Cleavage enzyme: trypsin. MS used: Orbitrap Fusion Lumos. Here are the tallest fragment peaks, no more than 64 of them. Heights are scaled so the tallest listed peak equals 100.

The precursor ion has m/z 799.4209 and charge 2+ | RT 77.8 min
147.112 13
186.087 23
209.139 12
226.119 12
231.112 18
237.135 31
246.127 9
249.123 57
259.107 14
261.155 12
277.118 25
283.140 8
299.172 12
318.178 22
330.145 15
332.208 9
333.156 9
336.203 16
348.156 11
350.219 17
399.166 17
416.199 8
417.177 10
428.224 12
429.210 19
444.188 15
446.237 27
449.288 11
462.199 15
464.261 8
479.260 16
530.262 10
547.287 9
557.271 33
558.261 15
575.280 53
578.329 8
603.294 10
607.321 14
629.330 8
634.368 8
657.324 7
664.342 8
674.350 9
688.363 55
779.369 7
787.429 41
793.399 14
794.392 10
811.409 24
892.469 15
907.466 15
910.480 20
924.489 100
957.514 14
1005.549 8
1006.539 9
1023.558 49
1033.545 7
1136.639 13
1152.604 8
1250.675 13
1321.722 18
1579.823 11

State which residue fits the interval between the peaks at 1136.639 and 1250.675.
Gap 114.036: asparagine (N), residue mass 114.043.

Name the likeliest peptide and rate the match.
EFANLVHVIEQGNK (0.99)

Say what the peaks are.
* 147.112 = y1
* 186.087 = internal AN
* 209.139 = internal VH-CO
* 237.135 = internal VH
* 249.123 = a2
* 259.107 = b2-H2O
* 261.155 = y2
* 277.118 = b2
* 299.172 = internal ANL
* 318.178 = y3
* 330.145 = b3-H2O
* 333.156 = internal FAN
* 336.203 = internal VHV
* 348.156 = b3
* 350.219 = internal LVH
* 428.224 = y4-H2O
* 429.210 = y4-NH3
* 444.188 = b4-H2O
* 446.237 = y4
* 449.288 = internal LVHV
* 462.199 = b4
* 464.261 = internal NLVH
* 479.260 = internal HVIE
* 547.287 = a5
* 557.271 = b5-H2O
* 558.261 = b5-NH3
* 575.280 = b5
* 657.324 = b6-NH3
* 674.350 = b6
* 688.363 = y6
* 787.429 = y7
* 793.399 = b7-H2O
* 794.392 = b7-NH3
* 811.409 = b7
* 892.469 = b8-H2O
* 907.466 = y8-NH3
* 910.480 = b8
* 924.489 = y8
* 1005.549 = b9-H2O
* 1006.539 = b9-NH3
* 1023.558 = b9
* 1136.639 = y10
* 1152.604 = b10
* 1250.675 = y11
* 1321.722 = y12